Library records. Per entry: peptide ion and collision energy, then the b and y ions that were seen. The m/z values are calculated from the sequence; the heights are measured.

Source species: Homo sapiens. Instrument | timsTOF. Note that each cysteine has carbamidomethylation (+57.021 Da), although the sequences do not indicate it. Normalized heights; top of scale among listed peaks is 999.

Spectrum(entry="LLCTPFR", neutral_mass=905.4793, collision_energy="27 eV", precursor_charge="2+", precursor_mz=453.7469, peaks=[(322.187, 150, "y2"), (419.240, 606, "y3"), (488.254, 539, "b4"), (520.288, 725, "y4"), (680.318, 999, "y5"), (793.403, 492, "y6")])

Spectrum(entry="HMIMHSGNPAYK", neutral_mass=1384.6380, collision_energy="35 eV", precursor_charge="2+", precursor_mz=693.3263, peaks=[(310.176, 210, "y2"), (592.309, 999, "y5"), (649.330, 829, "y6"), (737.322, 689, "b6"), (1005.439, 959, "b9"), (1248.586, 719, "y11")])

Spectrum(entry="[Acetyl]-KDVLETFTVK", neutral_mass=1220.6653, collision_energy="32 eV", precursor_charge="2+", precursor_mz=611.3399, peaks=[(286.140, 999, "b2"), (347.229, 734, "y3"), (385.208, 240, "b3"), (494.297, 333, "y4"), (498.292, 259, "b4"), (595.345, 308, "y5"), (627.335, 469, "b5"), (724.388, 549, "y6"), (728.383, 271, "b6"), (837.472, 919, "y7"), (875.451, 530, "b7"), (936.540, 475, "y8"), (976.499, 407, "b8"), (1051.567, 487, "y9"), (1075.567, 542, "b9")])

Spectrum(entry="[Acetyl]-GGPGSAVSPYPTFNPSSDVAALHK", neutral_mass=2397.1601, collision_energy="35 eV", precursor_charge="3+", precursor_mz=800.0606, peaks=[(284.172, 455, "y2"), (311.135, 283, "b4"), (397.256, 345, "y3"), (468.293, 331, "y4"), (469.204, 999, "b6"), (512.775, 477, "y10 2+"), (539.330, 203, "y5"), (568.273, 451, "b7"), (569.796, 672, "y11 2+"), (638.398, 305, "y6"), (655.305, 340, "b8"), (693.854, 517, "y13 2+"), (742.381, 583, "y14 2+"), (752.357, 491, "b9"), (753.425, 340, "y7"), (823.912, 473, "y15 2+"), (840.457, 331, "y8"), (872.439, 583, "y16 2+"), (915.421, 164, "b10"), (915.955, 243, "y17 2+"), (927.489, 402, "y9"), (965.489, 663, "y18 2+"), (1001.007, 230, "y19 2+"), (1024.542, 248, "y10"), (1044.523, 274, "y20 2+"), (1073.034, 234, "y21 2+"), (1121.561, 230, "y22 2+"), (1138.585, 146, "y11"), (1285.654, 172, "y12")])

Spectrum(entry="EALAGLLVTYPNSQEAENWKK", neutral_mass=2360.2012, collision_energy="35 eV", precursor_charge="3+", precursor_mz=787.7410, peaks=[(385.208, 603, "b4"), (442.230, 479, "b5"), (555.314, 491, "b6"), (617.297, 473, "y10 2+"), (767.466, 266, "b8"), (797.878, 455, "y13 2+"), (847.413, 544, "y14 2+"), (903.955, 420, "y15 2+"), (904.452, 325, "y7"), (989.007, 372, "y17 2+"), (1081.068, 999, "y19 2+"), (1330.639, 148, "y11")])

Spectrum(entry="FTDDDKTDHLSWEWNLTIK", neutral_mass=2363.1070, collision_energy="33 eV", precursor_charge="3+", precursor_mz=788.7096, peaks=[(249.123, 465, "b2"), (260.197, 482, "y2"), (361.245, 304, "y3"), (364.150, 308, "b3"), (479.177, 291, "b4"), (538.220, 912, "b9 2+"), (588.372, 621, "y5"), (588.806, 517, "y9 2+"), (594.204, 712, "b5"), (594.762, 999, "b10 2+"), (638.278, 773, "b11 2+"), (645.348, 591, "y10 2+"), (713.878, 452, "y11 2+"), (722.299, 300, "b6"), (731.318, 295, "b12 2+"), (771.391, 434, "y12 2+"), (774.451, 556, "y6"), (795.839, 530, "b13 2+"), (821.915, 348, "y13 2+"), (885.962, 443, "y14 2+"), (888.879, 261, "b14 2+"), (903.493, 708, "y7"), (938.374, 261, "b8"), (943.476, 439, "y15 2+"), (945.900, 300, "b15 2+"), (1000.989, 282, "y16 2+"), (1002.442, 625, "b16 2+"), (1052.966, 317, "b17 2+"), (1058.503, 882, "y17 2+"), (1075.433, 313, "b9"), (1089.573, 673, "y8"), (1109.027, 391, "y18 2+"), (1109.508, 426, "b18 2+"), (1176.605, 864, "y9"), (1188.517, 339, "b10"), (1275.549, 165, "b11"), (1289.689, 417, "y10"), (1461.628, 209, "b12")])